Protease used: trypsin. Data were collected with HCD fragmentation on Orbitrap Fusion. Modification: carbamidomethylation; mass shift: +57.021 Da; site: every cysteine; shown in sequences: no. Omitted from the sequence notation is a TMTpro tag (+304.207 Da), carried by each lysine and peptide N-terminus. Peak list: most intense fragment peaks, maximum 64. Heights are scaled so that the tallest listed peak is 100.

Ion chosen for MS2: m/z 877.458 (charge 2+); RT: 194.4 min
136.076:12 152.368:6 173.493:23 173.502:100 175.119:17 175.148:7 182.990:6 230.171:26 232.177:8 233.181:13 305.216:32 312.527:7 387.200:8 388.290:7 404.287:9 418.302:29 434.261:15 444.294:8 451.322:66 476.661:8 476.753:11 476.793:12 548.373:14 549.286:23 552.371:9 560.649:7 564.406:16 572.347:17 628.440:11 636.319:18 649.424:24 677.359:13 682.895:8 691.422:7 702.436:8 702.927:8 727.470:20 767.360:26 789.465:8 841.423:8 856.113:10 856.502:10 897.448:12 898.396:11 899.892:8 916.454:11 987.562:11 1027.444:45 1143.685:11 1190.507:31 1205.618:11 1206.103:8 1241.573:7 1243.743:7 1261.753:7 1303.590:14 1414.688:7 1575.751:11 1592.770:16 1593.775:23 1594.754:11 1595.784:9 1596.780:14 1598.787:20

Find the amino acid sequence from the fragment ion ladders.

Given a precursor m/z of 877.458 and a charge of 2+, the neutral mass equals 1752.901 Da.

Starting from water plus a proton (19.018), the y series reads from the C-terminus:
y1 451.322: +432.304 = K(+304.21)
y2 564.406: +113.084 = L/I
y3 727.470: +163.064 = Y
y5 987.562: +260.092 = a gap (could be E + M, in either order)
y7 1205.618: +218.056 = a gap (could be A + M(+15.99), or M + S, in either order)
How far from the last y ion to MH+? 548.29 = a gap (could be D + E, or M(+15.99) + P, after taking off the terminal +304.21, in either order)

For the b series, read from the N-terminus and start from a proton (1.007):
b1 434.261: +433.254 = E with the terminal +304.21
b2 549.286: +115.025 = D
b3 636.319: +87.033 = S
b4 767.360: +131.041 = M
b5 898.396: +131.036 = M
b6 1027.444: +129.048 = E
b7 1190.507: +163.063 = Y
b8 1303.590: +113.083 = L/I
Final b -> MH+ less water: 432.31 = K(+304.21)

Result: EDSMMEYLK, 1752.892 Da (calculated). The masses do not tell L from I, so that choice is not read from the ladders.

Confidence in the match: high
Annotated peaks:
ion	m/z
imm. Y	136.076
whole tag	305.216
b1	434.261
y1	451.322
b2	549.286
y2	564.406
b3	636.319
y3	727.470
b4	767.360
b5	898.396
y5	987.562
b6	1027.444
b7	1190.507
y7	1205.618
b8	1303.590